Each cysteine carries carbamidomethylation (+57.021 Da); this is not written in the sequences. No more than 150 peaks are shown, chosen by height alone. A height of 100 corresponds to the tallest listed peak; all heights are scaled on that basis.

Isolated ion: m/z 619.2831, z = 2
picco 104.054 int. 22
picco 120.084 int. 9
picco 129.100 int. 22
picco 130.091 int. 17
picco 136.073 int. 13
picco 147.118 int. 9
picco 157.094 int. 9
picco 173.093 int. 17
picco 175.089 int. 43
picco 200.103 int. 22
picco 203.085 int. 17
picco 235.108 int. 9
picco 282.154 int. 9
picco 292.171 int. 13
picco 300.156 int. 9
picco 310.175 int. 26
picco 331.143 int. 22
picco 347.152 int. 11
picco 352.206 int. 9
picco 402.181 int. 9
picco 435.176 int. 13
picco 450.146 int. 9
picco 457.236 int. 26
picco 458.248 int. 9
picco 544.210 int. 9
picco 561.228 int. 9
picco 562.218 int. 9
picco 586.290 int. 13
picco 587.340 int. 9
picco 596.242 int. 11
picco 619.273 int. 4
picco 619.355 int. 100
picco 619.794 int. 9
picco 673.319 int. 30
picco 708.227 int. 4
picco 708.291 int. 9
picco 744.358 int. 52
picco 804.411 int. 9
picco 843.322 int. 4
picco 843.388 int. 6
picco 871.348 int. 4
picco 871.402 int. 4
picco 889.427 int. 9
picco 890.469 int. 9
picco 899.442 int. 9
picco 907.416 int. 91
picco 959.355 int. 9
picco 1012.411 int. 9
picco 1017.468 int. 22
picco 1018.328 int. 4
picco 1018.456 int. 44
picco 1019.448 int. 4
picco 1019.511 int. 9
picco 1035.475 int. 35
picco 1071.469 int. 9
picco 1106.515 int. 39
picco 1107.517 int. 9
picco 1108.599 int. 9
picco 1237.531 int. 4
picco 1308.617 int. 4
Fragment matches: 310.175 is y2 +YK, 457.236 is y3 +F, 586.290 is y4 +E, 673.319 is y5 +S, 744.358 is y6 +A, 907.416 is y7 +Y, 1035.475 is y8 +Q, 1106.515 is y9 +A, 203.085 is b2 +MA, 331.143 is b3 +Q, 1017.468 is y8-18, 1018.456 is y8-17, 175.089 is a2, 200.103 is internal-AQ, 235.108 is internal-YA, 104.054 is imm. M, 120.084 is imm. F, 136.073 is imm. Y, 1107.517 is y9 isotope
Sequence: MAQYASEFYK (99%)
Modifications: none; Formula: C57H80N12O17S; Monoisotopic mass: 1236.5485 Da; Error: +2.5 ppm

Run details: Sample from Cicer arietinum. Phosphoproteome study of chickpea seeds across three sequential developmental phases (nutrient synthesis, accumulation and utilization), spanning the photoheterotrophic developing seed to mature and germinating seeds. TiO2-enriched phosphopeptides from each phase were analysed in triplicate. Sample conditions: material: seed; extract: TiO2 phosphopeptide enrichment. The enzyme used for digestion was trypsin. Run on TripleTOF 6600.